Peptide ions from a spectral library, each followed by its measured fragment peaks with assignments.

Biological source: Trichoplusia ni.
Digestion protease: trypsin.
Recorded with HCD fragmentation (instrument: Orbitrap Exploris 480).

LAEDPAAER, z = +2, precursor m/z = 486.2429
129.103=100
130.087=9
131.082=24
147.114=16
156.078=2
157.135=33 [a2]
157.142=2
159.078=10
169.098=2
173.093=2
173.130=2
175.120=8 [y1]
185.130=19 [b2]
196.146=4
197.166=5
200.141=4
201.088=5
226.120=7
240.136=2 [internal-PAA]
245.078=3
246.182=4
272.132=2
272.149=12 [y5^2]
287.174=8
309.158=4
313.190=2
316.117=5 [internal-AED]
327.169=8
347.231=9
354.708=3
372.264=2
375.202=2 [y3]
382.217=2
382.247=10
398.753=2
400.258=22
407.265=9
408.227=5
417.222=3
426.238=7
440.255=2
442.784=2
446.240=6 [y4]
475.291=3
521.311=3
526.268=2 [y5-NH3]
539.323=2
543.292=83 [y5]
545.284=2
554.334=6
568.347=2
572.344=82
625.369=3
658.320=12 [y6]
667.420=6
685.429=31
708.404=3
726.422=2
731.384=9
769.355=2 [y7-H2O]
787.363=23 [y7]
787.449=2
813.525=13
858.402=20 [y8]
Probability correct: 99%

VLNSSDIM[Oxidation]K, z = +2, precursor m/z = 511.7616
129.103=5 [y1-H2O]
147.114=9 [y1]
153.719=2
175.120=4
181.063=5
183.115=2
185.166=100 [a2]
199.072=3
200.141=3 [internal-LN-CO]
202.084=6 [internal-NS]
211.110=3
212.105=3
212.141=2
213.161=26 [b2]
216.100=14
228.136=5 [internal-LN]
229.119=2 [internal-DI]
230.152=5 [y2-CH4SO]
238.083=2
244.522=2
261.130=2 [internal-IM[Oxidation]]
276.140=4 [y2-H2O]
290.100=2 [internal-SSD]
294.150=24 [y2]
299.138=2
327.205=3 [b3]
343.237=5 [y3-CH4SO]
380.156=2
386.133=2
404.144=11 [internal-NSSD]
407.234=11 [y3]
458.264=2 [y4-CH4SO]
463.744=3
489.235=4
491.287=3
500.202=2
517.230=7
522.264=7 [y4]
545.299=7 [y5-CH4SO]
578.318=11
600.268=3
609.295=11 [y5]
614.329=6
626.025=2
632.330=11 [y6-CH4SO]
678.316=3 [y6-H2O]
689.353=4
696.255=4
696.326=22 [y6]
706.381=4
728.368=8
729.350=10
746.374=44 [y7-CH4SO]
792.363=5 [y7-H2O]
793.348=13 [y7-NH3]
807.425=14
810.372=52 [y7]
829.425=4
842.432=3
859.460=9 [y8-CH4SO]
905.450=2 [y8-H2O]
907.431=2
923.453=10 [y8]
926.477=8
Probability correct: 99%

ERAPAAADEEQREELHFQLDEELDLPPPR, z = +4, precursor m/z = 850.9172
120.082=13 [F immonium]
175.121=7 [y1]
187.146=6
233.644=16 [y4^2]
272.173=8 [y2]
276.137=8 [internal-FQ]
369.226=18 [y3]
466.280=100 [y4]
507.761=6
579.365=55 [y5]
602.292=15
611.625=32 [b16^3]
611.960=39 [b16^3 M+1]
629.306=6
651.653=7
660.649=14 [b17^3]
666.328=9
666.661=17
694.007=13
694.402=33
695.397=13
697.666=8
703.336=49 [b18^3]
731.699=9
741.028=21 [b19^3]
773.705=8
774.372=8
777.867=7
779.374=39 [b20^3]
782.387=18 [b8]
791.864=31 [b14^2]
807.478=26 [y7]
817.050=6
822.390=21 [b21^3]
834.412=6
842.417=10
846.668=16 [p-NH3^4]
846.922=15 [p-NH3^4 M+1]
848.406=65 [b15^2]
865.401=24 [b22^3]
865.735=45 [b22^3 M+1]
902.938=9
903.100=11 [b23^3]
903.435=25 [b23^3 M+1]
908.424=6 [b16-NH3^2]
916.935=40 [b16^2]
917.437=57 [b16^2 M+1]
935.439=7
935.773=13
936.539=15
937.526=8
941.440=49 [b24^3]
979.470=9
980.528=9
990.468=22 [b17^2]
1047.556=6 [y9-H2O]
1054.505=10 [b18^2]
1065.563=23 [y9]
1107.584=6
1108.595=9
1180.589=39 [y10]
1293.677=26 [y11]
1411.665=7 [b24^2]
1421.743=11 [y12]
Probability correct: 99%

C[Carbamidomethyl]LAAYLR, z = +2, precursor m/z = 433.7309
120.082=10
126.056=3
129.103=3
133.044=17 [a1]
136.077=11 [Y immonium]
141.103=3
155.119=8
158.094=4 [y1-NH3]
161.039=6
164.035=4
175.120=31 [y1]
181.062=16
188.104=6
199.072=6
201.107=7
215.141=3
216.099=44
217.621=2
228.119=5
229.102=16
238.384=2
246.129=67 [a2]
259.142=8
261.161=6
271.178=5 [y2-NH3]
274.124=5 [b2]
276.169=10
306.146=6 [internal-AAY]
345.161=4 [b3]
347.145=3
364.172=3
380.733=10
389.253=16
451.269=7 [y3]
502.336=17
503.340=24
522.307=21 [y4]
593.344=85 [y5]
617.404=3
633.385=3
649.408=33
650.411=100
672.753=3
706.431=10 [y6]
761.440=20
773.486=3
Probability correct: 99%

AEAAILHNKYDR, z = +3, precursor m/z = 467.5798
129.103=5
138.057=4
143.083=10 [internal-AA]
147.078=5
147.114=8
155.082=32
157.135=10
166.063=6
173.093=100 [a2]
175.120=42 [y1]
182.582=4
199.182=8
201.088=70 [b2]
201.099=5
211.146=6
223.157=5 [internal-LH-CO]
251.152=12 [internal-LH]
256.167=24 [internal-AAI]
272.126=19 [b3]
290.148=5 [y2]
364.238=4 [internal-ILH]
365.199=5 [internal-LHN]
380.212=4
416.709=58 [y6^2]
453.212=10 [y3]
473.252=41 [y7^2]
516.307=4
529.797=13 [y8^2]
565.314=28 [y9^2]
581.310=15 [y4]
600.832=52 [y10^2]
656.350=13 [y11-H2O^2]
658.301=5
665.354=6 [y11^2]
665.856=10
678.324=8 [y5-NH3]
695.352=63 [y5]
815.386=6 [y6-NH3]
832.413=75 [y6]
866.887=4
945.495=44 [y7]
954.272=4
955.499=5
981.558=6
1058.586=9 [y8]
1159.153=5
1171.561=4
Probability correct: 99%

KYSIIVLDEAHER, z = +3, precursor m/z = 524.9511
120.082=7
129.103=69
136.076=13 [Y immonium]
141.103=13
169.098=23
173.130=19
175.120=33 [y1]
183.150=19
185.165=13
201.124=19
203.122=29
213.161=8
221.115=12 [y3^2]
231.117=12
247.146=11
251.105=7
266.163=21
280.160=32
292.168=6 [b2]
304.163=8 [y2]
312.151=11 [y5-H2O^2]
314.210=18 [internal-SII]
322.705=14
327.690=11
336.702=21
346.178=17 [internal-YSI-H2O]
364.188=7 [internal-YSI]
372.221=29
376.216=16
378.670=7 [y6^2]
413.279=7 [internal-SIIV]
420.750=8
424.743=67
435.213=11 [y7^2]
441.223=24 [y3]
490.262=15
492.285=16 [b4]
512.261=29 [y4]
516.774=10
559.314=47
574.309=75
577.314=7
577.376=10 [a5]
605.369=26 [b5]
630.854=7
641.303=38 [y5]
654.373=13
672.401=12
679.379=25
704.363=16
704.441=19 [b6]
705.367=19
715.442=11
739.311=7 [y6-NH3]
743.437=35
751.424=17
756.332=100 [y6]
817.452=11
818.448=26
848.480=24
869.416=82 [y7]
925.579=10
968.485=47 [y8]
1081.566=22 [y9]
Probability correct: 99%